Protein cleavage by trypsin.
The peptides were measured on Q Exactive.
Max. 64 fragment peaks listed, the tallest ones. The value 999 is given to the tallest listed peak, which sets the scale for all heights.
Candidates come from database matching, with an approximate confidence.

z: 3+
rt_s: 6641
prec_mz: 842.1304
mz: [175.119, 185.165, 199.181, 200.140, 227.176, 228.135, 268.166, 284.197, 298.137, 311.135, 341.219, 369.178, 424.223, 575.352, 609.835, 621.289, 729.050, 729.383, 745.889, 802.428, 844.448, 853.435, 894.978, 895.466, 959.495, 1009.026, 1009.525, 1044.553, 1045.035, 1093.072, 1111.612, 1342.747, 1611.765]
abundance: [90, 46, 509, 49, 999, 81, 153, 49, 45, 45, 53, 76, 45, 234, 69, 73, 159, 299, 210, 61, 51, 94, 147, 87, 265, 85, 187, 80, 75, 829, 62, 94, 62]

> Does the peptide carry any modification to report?
Nope.

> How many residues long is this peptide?
24 residues.

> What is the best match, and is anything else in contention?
{"ILIPAVENAISANAFRPGDVLTSR": "99%"}

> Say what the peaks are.
175.12	y1+
199.18	a2+
227.18	b2+
268.17	internal PAV
369.18	internal PGDV
575.35	y5+
609.84	y11++
729.05	y21+++
729.38	y7-H2O+
745.89	y14++
802.43	y15++
844.45	y8+
894.98	y17++
959.50	y18++
1009.03	y19++
1009.53	y19++ 13C
1044.55	y20++
1093.07	y21++